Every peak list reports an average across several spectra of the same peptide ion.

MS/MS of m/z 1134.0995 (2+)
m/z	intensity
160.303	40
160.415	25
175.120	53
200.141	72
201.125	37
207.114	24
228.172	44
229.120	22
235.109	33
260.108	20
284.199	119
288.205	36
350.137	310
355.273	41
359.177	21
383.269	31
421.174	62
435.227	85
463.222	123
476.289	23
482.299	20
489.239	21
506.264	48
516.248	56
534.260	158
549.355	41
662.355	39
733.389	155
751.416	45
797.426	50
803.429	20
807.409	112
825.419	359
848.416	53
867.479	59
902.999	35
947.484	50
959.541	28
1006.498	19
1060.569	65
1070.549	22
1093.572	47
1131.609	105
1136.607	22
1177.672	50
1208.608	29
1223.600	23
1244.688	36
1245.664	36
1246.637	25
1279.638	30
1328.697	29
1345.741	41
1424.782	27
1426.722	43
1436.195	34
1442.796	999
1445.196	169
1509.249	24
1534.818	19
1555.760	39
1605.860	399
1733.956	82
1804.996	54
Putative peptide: SFDIAKYPTLALVDSTQELR, 0.99
Theoretical neutral mass: 2266.1845 Da | Intensity explained: 80% | Backbone bonds with an ion: 15 of 19 | Order taken from the database: S1-F2, S15-E18
Peak labels:
y1 175.120
int(AK) 200.141
int(DI-CO) 201.125
a2 207.114
int(DI) 229.120
b2 235.109
int(ALV) 284.199
y2 288.205
b3 350.137
a4 435.227
b4 463.222
int(IAKY) 476.289
a5 506.264
b5-H2O 516.248
b5 534.260
b6 662.355
y6 733.389
a7 797.426
y14^2+ 803.429
b7-H2O 807.409
b7 825.419
y7 848.416
y15^2+ 867.479
y16^2+ 902.999
y8 947.484
y17^2+ 959.541
b9-NH3 1006.498
y9 1060.569
y10 1131.609
b10 1136.607
y11 1244.688
y12 1345.741
y13-H2O 1424.782
y13 1442.796
b14 1534.818
y14 1605.860
y15 1733.956
y16 1804.996

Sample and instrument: organism=Escherichia coli. Peptides were fragmented with HCD.